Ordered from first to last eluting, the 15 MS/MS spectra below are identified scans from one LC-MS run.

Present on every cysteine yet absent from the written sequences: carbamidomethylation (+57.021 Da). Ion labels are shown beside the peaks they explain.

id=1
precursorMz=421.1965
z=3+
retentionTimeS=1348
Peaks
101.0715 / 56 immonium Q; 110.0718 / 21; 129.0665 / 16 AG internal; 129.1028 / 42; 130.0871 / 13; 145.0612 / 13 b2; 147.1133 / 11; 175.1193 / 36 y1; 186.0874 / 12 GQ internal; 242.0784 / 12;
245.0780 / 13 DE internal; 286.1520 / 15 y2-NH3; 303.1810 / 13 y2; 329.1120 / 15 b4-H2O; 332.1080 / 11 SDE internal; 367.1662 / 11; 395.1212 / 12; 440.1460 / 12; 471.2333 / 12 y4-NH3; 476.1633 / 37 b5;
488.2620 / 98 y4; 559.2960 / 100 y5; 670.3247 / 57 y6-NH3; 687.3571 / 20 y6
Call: SGSDEVQAGQQR, 99%
Bond coverage: 7 of 11

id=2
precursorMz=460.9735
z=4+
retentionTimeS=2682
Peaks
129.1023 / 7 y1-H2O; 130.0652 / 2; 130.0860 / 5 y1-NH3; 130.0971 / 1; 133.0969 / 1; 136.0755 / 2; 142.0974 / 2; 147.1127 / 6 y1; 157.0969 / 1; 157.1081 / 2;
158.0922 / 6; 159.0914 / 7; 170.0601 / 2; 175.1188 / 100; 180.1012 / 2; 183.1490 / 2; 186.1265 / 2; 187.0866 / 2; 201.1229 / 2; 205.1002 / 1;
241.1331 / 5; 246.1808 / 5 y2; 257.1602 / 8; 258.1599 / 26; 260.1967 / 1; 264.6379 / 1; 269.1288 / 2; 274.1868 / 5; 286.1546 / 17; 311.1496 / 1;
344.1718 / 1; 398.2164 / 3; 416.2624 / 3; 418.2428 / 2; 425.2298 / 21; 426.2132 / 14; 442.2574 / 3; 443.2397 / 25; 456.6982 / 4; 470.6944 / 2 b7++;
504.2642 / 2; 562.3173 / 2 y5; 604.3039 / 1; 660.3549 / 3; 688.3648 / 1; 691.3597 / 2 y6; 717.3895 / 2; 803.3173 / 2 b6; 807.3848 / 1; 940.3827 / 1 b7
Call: DRFHSCHPLETTNVK, 90%
Bond coverage: 6 of 14

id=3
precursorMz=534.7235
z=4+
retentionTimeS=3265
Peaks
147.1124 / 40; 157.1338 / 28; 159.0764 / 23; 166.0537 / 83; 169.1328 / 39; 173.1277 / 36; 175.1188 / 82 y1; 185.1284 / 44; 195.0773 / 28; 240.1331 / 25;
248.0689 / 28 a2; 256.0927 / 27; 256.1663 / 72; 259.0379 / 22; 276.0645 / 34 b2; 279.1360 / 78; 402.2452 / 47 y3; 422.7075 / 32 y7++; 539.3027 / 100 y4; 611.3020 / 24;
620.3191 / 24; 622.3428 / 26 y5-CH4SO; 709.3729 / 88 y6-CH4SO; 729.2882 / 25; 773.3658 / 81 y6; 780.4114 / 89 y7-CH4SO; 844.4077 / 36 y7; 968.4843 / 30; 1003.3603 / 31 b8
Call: DCADHFEQM(+15.99)AAASM(+15.99)HQVR, 90%
Bond coverage: 7 of 17

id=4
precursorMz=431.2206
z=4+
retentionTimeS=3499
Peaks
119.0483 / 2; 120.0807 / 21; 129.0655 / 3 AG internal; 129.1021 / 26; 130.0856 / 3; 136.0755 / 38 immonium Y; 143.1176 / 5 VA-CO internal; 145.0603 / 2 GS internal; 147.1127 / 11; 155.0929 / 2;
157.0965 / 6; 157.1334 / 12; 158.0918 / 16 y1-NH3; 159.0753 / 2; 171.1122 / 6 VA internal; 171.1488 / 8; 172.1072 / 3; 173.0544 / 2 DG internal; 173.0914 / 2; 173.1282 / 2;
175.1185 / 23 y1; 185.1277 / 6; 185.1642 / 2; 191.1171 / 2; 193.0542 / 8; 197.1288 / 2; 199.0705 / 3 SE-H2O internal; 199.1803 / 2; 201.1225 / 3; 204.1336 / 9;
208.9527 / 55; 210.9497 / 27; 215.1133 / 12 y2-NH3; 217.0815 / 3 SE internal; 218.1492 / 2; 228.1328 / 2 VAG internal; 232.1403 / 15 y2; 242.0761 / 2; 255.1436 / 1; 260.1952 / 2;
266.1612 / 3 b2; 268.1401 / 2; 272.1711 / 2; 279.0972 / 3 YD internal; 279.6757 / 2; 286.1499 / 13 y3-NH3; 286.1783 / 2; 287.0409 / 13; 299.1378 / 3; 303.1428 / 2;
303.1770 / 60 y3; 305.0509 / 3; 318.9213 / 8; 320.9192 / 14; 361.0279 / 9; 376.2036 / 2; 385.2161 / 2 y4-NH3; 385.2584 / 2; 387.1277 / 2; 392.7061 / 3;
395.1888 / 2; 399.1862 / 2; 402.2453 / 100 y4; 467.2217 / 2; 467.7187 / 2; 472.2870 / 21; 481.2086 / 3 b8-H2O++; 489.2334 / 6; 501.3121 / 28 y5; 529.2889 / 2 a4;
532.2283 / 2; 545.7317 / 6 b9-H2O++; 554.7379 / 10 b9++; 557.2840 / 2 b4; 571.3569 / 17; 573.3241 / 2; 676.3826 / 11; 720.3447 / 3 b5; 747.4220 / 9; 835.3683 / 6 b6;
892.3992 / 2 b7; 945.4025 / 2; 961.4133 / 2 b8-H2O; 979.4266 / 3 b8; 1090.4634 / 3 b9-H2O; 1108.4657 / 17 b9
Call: HKQYYDGSEIVVAGR, 99%
Bond coverage: 12 of 14

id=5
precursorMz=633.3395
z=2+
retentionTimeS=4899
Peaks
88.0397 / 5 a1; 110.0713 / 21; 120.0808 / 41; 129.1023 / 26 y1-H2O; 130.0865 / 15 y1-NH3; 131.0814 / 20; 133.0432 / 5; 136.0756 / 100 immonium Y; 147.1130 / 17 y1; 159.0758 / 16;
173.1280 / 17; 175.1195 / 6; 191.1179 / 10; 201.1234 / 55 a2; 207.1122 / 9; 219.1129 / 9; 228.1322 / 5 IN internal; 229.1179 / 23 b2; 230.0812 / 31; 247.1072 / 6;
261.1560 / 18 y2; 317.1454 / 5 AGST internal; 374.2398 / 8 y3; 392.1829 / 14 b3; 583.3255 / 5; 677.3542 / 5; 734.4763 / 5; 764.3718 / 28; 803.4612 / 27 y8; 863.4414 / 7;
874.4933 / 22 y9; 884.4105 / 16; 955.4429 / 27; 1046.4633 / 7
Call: DLYAGSTAIINK, 99%
Bond coverage: 6 of 11

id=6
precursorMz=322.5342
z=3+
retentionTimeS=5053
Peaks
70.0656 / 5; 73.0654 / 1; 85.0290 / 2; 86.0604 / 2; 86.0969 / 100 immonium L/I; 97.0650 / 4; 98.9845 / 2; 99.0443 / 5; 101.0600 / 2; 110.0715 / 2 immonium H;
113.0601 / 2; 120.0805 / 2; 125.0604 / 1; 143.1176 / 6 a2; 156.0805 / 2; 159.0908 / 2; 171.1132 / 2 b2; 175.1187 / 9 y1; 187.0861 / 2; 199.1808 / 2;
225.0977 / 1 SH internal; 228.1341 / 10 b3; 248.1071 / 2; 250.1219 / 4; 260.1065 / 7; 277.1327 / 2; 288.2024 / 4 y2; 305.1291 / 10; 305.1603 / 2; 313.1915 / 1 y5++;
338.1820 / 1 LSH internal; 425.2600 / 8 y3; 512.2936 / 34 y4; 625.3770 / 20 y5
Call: LGGLLSHLR, 99%
Bond coverage: 7 of 8

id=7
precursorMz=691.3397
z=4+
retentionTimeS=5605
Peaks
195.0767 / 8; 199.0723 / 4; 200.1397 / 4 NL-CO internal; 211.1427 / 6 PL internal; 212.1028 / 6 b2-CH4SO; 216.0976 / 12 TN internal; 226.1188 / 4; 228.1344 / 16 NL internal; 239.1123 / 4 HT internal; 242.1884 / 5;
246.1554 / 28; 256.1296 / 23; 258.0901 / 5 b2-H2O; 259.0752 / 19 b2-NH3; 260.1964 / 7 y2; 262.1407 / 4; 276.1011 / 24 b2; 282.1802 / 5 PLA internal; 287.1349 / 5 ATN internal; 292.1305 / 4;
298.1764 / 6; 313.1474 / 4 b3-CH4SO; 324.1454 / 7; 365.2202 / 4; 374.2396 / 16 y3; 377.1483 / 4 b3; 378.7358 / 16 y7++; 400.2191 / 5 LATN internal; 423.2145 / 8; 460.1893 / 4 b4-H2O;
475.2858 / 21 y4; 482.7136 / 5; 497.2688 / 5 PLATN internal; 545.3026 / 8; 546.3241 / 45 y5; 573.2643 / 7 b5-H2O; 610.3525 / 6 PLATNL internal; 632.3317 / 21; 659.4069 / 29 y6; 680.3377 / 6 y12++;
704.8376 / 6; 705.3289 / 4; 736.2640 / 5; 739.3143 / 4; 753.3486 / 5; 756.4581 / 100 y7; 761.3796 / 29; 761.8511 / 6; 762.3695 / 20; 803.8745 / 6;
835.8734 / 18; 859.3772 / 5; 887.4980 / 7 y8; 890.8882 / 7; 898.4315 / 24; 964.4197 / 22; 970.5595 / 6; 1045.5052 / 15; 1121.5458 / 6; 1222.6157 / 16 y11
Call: M(+15.99)QTTIKENVDNLHTSM(+15.99)MPLATNLK, 85%
Bond coverage: 11 of 23

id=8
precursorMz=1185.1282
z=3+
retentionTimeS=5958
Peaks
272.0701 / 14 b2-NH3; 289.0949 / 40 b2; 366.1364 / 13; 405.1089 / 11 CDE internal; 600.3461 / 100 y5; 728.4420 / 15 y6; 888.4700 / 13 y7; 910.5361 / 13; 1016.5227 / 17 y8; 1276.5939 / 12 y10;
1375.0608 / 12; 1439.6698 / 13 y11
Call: CQCDELCTYYQSCCADYMEQCKPQVTR, 90%
Bond coverage: 7 of 26

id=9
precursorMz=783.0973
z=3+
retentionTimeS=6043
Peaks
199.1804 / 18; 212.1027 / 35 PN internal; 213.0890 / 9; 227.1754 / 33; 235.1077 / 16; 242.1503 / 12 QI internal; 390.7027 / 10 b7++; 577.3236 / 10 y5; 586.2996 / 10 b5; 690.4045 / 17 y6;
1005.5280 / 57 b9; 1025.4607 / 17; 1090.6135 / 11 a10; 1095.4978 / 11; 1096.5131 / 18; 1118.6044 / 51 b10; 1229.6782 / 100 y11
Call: KISCPPPPQIPNTQVIETTVK, 90%
Bond coverage: 6 of 20

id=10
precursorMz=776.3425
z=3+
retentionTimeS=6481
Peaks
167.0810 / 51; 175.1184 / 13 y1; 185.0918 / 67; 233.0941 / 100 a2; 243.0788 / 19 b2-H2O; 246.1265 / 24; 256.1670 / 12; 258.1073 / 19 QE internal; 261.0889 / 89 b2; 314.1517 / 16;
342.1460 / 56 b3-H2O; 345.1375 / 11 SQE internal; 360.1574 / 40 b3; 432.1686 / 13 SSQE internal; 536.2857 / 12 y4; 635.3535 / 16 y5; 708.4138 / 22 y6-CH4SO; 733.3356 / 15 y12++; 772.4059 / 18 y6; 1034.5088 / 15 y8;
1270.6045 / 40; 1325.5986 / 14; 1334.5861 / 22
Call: EMVASSQEMGQDFDHVTM(+15.99)LR, 90%
Bond coverage: 8 of 19

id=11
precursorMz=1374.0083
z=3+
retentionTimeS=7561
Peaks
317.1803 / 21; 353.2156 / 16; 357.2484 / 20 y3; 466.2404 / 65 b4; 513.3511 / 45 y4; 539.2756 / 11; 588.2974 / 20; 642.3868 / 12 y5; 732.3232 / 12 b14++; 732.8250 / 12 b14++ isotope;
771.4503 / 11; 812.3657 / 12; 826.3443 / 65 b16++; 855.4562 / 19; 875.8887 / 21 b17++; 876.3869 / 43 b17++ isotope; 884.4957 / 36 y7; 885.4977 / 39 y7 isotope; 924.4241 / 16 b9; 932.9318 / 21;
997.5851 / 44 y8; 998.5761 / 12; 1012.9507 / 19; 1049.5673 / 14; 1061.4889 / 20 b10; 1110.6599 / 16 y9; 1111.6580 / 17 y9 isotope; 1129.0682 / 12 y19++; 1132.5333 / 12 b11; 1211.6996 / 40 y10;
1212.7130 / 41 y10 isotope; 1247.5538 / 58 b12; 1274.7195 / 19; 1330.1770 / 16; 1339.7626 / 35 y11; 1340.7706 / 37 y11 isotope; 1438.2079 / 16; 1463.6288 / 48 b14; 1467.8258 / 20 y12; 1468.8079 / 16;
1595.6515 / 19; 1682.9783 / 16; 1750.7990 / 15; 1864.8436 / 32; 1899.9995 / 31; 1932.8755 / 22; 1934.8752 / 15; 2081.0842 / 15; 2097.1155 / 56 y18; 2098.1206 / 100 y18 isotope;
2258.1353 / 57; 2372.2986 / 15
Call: RPPDAGGCLHADTDMGVLCPTGCTLQQTLLNQERPIK, 90%
Bond coverage: 19 of 36

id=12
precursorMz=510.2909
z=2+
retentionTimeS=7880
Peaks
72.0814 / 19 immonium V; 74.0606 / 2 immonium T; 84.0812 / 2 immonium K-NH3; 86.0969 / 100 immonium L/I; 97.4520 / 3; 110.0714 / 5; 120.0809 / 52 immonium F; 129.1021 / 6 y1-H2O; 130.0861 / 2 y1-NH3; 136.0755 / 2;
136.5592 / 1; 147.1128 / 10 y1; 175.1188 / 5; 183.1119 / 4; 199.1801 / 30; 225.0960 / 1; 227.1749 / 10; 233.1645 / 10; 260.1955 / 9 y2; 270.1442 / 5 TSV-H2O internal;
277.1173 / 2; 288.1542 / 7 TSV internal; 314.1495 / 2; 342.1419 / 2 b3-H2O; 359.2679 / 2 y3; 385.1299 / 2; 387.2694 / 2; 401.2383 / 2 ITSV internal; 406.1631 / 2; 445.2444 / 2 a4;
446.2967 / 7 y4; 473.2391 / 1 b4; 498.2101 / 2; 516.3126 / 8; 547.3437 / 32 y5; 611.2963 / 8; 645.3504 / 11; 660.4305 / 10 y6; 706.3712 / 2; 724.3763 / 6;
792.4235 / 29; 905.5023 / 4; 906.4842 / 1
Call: (-17.03)-QTFITSVIK, 99%
Bond coverage: 6 of 8
Looks chimeric with: LLFEELVR, 2+, precursor 509.80. Ions: y1 (175.1188); b2 (227.1749); y3 (387.2694); y4 (516.3126); y6 (792.4235); y7 (905.5023)

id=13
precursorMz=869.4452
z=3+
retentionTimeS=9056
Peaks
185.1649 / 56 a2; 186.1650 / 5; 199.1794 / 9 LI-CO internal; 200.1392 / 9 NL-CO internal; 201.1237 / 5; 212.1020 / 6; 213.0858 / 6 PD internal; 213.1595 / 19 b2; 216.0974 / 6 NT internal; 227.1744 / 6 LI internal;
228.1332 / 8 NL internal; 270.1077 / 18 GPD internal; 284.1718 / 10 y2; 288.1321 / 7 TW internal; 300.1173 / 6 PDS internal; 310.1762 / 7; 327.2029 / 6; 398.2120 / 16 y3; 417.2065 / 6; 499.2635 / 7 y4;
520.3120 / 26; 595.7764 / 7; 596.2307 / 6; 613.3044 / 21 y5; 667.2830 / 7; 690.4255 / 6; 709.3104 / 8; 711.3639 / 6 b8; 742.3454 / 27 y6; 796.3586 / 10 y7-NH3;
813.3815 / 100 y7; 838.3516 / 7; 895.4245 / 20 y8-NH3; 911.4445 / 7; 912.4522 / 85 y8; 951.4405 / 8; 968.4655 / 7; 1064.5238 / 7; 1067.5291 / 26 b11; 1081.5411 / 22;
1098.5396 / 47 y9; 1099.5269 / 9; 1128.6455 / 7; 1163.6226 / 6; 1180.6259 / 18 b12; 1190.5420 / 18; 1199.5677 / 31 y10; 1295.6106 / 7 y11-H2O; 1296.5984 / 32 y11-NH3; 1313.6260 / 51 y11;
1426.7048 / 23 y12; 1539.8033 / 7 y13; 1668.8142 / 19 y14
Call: VLGPDSAANLELINTWVAENTNHK, 99%
Bond coverage: 15 of 23

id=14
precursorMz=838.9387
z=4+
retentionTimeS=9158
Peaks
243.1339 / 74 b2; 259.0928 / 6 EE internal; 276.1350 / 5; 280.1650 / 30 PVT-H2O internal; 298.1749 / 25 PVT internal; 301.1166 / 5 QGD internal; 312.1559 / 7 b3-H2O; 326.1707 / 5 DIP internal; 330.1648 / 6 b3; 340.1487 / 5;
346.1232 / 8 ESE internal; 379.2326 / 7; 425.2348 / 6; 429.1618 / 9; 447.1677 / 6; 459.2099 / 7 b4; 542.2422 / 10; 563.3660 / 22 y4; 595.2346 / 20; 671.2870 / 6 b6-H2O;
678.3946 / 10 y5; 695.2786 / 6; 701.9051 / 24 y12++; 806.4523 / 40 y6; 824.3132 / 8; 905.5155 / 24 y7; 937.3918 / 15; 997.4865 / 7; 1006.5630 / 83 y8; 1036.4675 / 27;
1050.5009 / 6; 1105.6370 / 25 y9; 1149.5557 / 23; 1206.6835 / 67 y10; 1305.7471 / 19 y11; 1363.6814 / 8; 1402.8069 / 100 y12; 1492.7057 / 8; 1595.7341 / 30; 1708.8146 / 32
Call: LESEETIVLEAHDAQGDIPVTVTVQDFLKR, 90%
Bond coverage: 12 of 29

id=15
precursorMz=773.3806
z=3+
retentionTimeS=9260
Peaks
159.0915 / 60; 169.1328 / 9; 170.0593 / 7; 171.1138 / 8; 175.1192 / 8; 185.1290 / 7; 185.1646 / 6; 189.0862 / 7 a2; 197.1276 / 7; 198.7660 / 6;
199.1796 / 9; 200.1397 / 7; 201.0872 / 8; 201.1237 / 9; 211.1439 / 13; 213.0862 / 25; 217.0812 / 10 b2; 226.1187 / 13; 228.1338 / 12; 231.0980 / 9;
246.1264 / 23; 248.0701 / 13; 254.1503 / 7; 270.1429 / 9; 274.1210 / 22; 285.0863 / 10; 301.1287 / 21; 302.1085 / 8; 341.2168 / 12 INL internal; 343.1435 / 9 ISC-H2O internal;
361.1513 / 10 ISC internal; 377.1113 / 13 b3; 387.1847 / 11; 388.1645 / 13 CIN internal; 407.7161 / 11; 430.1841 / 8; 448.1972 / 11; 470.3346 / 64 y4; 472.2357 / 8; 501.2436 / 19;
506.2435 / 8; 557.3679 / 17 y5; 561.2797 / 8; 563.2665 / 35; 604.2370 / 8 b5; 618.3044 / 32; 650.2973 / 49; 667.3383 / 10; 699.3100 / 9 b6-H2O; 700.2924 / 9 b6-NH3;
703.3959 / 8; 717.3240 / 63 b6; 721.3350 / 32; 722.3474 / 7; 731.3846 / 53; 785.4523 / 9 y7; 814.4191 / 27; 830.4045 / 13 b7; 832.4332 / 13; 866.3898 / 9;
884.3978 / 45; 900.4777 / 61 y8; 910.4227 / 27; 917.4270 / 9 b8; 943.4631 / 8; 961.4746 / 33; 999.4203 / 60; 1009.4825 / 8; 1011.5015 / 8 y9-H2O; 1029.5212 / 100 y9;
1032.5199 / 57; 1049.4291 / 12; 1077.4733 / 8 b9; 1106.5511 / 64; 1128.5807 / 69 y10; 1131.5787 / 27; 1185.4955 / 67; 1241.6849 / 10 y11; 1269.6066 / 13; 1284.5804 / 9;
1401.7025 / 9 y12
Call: SECINLISCIVEDNNSPLIK, 99%
Bond coverage: 13 of 19

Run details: Protease: trypsin. Acquired on Q Exactive Plus.